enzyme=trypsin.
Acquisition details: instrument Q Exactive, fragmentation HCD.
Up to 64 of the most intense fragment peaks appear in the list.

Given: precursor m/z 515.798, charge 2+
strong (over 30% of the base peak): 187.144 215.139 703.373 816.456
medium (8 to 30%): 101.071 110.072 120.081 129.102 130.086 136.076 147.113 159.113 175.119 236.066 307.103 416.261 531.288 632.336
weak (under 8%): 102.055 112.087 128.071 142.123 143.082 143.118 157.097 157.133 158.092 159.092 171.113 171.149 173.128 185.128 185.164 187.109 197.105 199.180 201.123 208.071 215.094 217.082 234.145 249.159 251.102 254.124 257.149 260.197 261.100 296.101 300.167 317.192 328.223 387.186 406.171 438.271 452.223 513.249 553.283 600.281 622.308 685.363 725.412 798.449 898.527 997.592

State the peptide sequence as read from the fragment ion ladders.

The 2+ precursor ion, m/z 515.798, has neutral mass 1029.581 Da.

The y series goes from the C-terminus, and its starting value is water plus a proton (19.018):
y1 175.119: +156.101 = R
y3 317.192: +142.073 = perhaps A + A
y4 416.261: +99.069 = V
y5 531.288: +115.027 = D
y6 632.336: +101.048 = T
y7 703.373: +71.037 = A
y8 816.456: +113.083 = L/I
Whole peptide (MH+) minus the last y ion: 214.13 = a gap that may be L/I + T (this step gives no order)

b series (read from the N-terminus; start 1.007, a proton):
b2 215.139: +214.132 = a gap that may be L/I + T (this step gives no order)
b3 328.223: +113.084 = L/I

These singly charged ions give only part of the sequence: <gap 214.132>LATDV<gap 142.073>R. Each L may be isoleucine.

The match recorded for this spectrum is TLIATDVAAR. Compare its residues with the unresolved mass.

214.132 Da is TL, whose residues add up to 214.132.
142.073 Da is AA, whose residues add up to 142.074.
The peptide's calculated mass is 1029.582 Da.

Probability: 99%
Peaks accounted for: 175.12 (y1); 317.19 (y3); 416.26 (y4); 531.29 (y5); 632.34 (y6); 703.37 (y7); 816.46 (y8); 215.14 (b2); 328.22 (b3); 158.09 (y1-NH3); 300.17 (y3-NH3); 685.36 (y7-H2O); 798.45 (y8-H2O); 187.14 (a2); 143.08 (int AA); 143.12 (int VA-CO); 157.13 (int IA-CO); 171.11 (int VA); 185.13 (int IA); 217.08 (int TD); 387.19 (int ATDV); 112.09 (imm. R-NH3)